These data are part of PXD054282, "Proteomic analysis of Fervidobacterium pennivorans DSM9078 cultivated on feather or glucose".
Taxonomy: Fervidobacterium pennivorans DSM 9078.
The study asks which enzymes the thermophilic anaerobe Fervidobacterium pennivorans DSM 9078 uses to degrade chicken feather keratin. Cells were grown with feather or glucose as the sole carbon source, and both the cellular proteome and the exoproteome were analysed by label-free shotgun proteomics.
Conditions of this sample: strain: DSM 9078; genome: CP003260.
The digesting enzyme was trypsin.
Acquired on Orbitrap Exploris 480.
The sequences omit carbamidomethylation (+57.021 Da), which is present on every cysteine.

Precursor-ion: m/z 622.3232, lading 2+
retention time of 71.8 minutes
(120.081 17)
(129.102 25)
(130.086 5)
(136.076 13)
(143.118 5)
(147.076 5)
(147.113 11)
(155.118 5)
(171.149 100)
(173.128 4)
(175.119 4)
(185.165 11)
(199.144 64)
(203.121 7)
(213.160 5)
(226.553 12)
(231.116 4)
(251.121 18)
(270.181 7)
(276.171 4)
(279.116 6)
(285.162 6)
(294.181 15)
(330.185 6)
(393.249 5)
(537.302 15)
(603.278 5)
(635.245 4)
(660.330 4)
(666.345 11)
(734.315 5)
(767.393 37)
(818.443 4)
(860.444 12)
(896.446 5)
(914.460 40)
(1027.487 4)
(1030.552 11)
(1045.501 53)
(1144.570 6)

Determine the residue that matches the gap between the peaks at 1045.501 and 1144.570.
With a residue mass of 99.068, valine (V) matches the gap of 99.069.

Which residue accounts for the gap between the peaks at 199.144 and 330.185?
The spacing of 131.041 matches methionine (M), whose residue mass is 131.040.

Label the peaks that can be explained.
120.081,imm F
129.102,y1-H2O
130.086,y1-NH3
147.113,y1
171.149,a2
199.144,b2
203.121,int. VM-CO
231.116,int. VM
251.121,int. MF-CO
276.171,y2-H2O
279.116,int. MF
294.181,y2
330.185,b3
393.249,y3
537.302,y5
666.345,y6
767.393,y7
896.446,y8-H2O
914.460,y8
1027.487,y9-H2O
1045.501,y9
1144.570,y10

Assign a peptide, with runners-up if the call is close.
{"VVMFTEGSVFK": "99%"}
Likely also present: IVGISIAIDEGR [z=2] - y1 175.119, b2 213.160, b3 270.181, y6 660.330, y8 860.444, y10 1030.552